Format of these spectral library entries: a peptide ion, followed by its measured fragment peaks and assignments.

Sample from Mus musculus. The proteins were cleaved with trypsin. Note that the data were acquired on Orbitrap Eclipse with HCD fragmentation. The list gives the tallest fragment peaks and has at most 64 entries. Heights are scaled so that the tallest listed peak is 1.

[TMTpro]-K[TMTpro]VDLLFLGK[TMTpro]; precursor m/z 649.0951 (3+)
(112.050, 0.05) (120.897, 0.05) (121.186, 0.06) (121.733, 0.05) (140.281, 0.07) (143.014, 0.07)
(156.857, 0.07) (160.092, 0.06) (160.891, 0.07) (177.338, 0.07) (181.601, 0.75) (181.607, 0.12)
(198.270, 0.07) (219.395, 0.07) (227.387, 0.07) (230.170, 0.21) (233.164, 0.07) (236.802, 0.07)
(237.701, 0.06) (298.691, 0.09) (305.214, 0.19) [tag ion] (451.319, 0.10) [y1+] (455.160, 0.08) (476.310, 1.00) [b3++]
(480.269, 0.09) (491.430, 0.08) (492.441, 0.08) (508.341, 0.54) [y2+] (532.852, 0.38) [b4++] (558.648, 0.07)
(575.395, 0.14) (577.378, 0.09) (589.393, 0.63) [b5++] (606.953, 0.08) (621.425, 0.29) [y3+] (662.929, 0.45) [b6++]
(719.470, 0.09) [b7++] (768.495, 0.42) [y4+] (795.491, 0.14) (821.032, 0.09) (858.554, 0.14) (881.581, 0.10) [y5+]
(892.568, 0.11) (893.069, 0.19) (893.570, 0.35) (895.076, 0.24) (895.577, 0.62) (929.788, 0.09)
(951.612, 0.16) [b3+] (994.661, 0.27) [y6+] (1012.843, 0.12) (1020.194, 0.08) (1064.697, 0.22) [b4+] (1109.688, 0.11) [y7+]
(1136.723, 0.09) (1140.746, 0.12) (1208.753, 0.11) [y8+] (1324.852, 0.13) [b6+] (1624.991, 0.18) (1626.996, 0.09)
(1633.034, 0.10) (1635.028, 0.32)
How sure: near certain

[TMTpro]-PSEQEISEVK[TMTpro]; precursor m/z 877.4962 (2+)
(171.692, 0.03) (173.150, 0.05) (181.602, 0.45) (230.170, 0.29) (232.177, 0.06) (233.180, 0.13)
(305.215, 0.37) [tag ion] (323.225, 0.03) (388.288, 0.10) (402.267, 0.03) [b1+] (435.225, 0.03) (451.320, 0.70) [y1+]
(461.304, 0.04) [a2+] (489.300, 0.16) [b2+] (550.389, 0.41) [y2+] (571.236, 0.05) (590.348, 0.10) [a3+] (618.343, 0.32) [b3+]
(635.368, 0.04) (661.421, 0.04) [y3-H2O+] (679.431, 0.18) [y3+] (718.407, 0.09) [a4+] (746.401, 0.32) [b4+] (766.463, 0.58) [y4+]
(847.449, 0.16) [a5+] (868.490, 0.22) [precursor-H2O++] (868.980, 0.06) [precursor-NH3++] (875.443, 1.00) [b5+] (879.547, 0.28) [y5+] (960.533, 0.12) [a6+]
(988.527, 0.60) [b6+] (990.582, 0.04) [y6-H2O+] (1008.591, 0.20) [y6+] (1047.566, 0.03) [a7+] (1057.550, 0.08) [b7-H2O+] (1072.561, 0.03)
(1075.559, 0.27) [b7+] (1119.621, 0.08) [y7-NH3+] (1136.647, 0.15) [y7+] (1176.604, 0.06) [a8+] (1186.591, 0.20) [b8-H2O+] (1204.602, 0.56) [b8+]
(1265.690, 0.06) [y8+] (1275.670, 0.08) [a9+] (1285.663, 0.03) [b9-H2O+] (1289.640, 0.04) (1303.670, 0.45) [b9+] (1321.677, 0.05)
(1352.718, 0.09) [y9+] (1369.700, 0.04) (1433.708, 0.05) (1449.773, 0.20) (1521.810, 0.07) (1524.821, 0.17)
(1574.843, 0.07) (1575.831, 0.16) (1578.840, 0.08) (1580.852, 0.10) (1581.849, 0.13) (1592.847, 0.52)
(1593.847, 0.67) (1595.856, 0.32) (1596.856, 0.40) (1598.865, 0.76)
How sure: near certain

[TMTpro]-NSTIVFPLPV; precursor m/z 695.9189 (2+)
(113.749, 0.04) (115.355, 0.03) (115.960, 0.03) (120.081, 0.15) [Imm-F] (120.084, 0.03) (120.166, 0.03)
(136.190, 0.04) (137.231, 0.04) (139.109, 0.03) (140.169, 0.04) (152.957, 0.04) (156.688, 0.04)
(158.103, 0.03) (169.134, 0.06) (175.119, 0.06) (181.603, 0.49) (183.149, 0.05) [int(PL-CO)] (196.920, 0.04)
(211.144, 0.05) [int(PL)] (215.139, 1.00) [y2+] (222.239, 0.04) (283.947, 0.04) (285.473, 0.04) (295.168, 0.05)
(295.342, 0.04) (351.710, 0.08) (378.674, 0.05) (419.257, 0.08) [b1+] (435.598, 0.05) (506.289, 0.08) [b2+]
(507.772, 0.05) (589.327, 0.11) [b3-H2O+] (603.722, 0.05) (607.337, 0.47) [b3+] (615.381, 0.07) (631.839, 0.05)
(633.512, 0.05) (660.997, 0.06) (692.426, 0.15) [a4+] (702.411, 0.12) [b4-H2O+] (720.421, 0.66) [b4+] (791.496, 0.09) [a5+]
(819.489, 0.73) [b5+] (862.212, 0.05) (938.561, 0.10) [a6+] (966.557, 0.25) [b6+] (973.678, 0.05) (1051.814, 0.05)
(1230.692, 0.10) (1233.698, 0.06) (1235.709, 0.08) (1371.792, 0.06)
How sure: near certain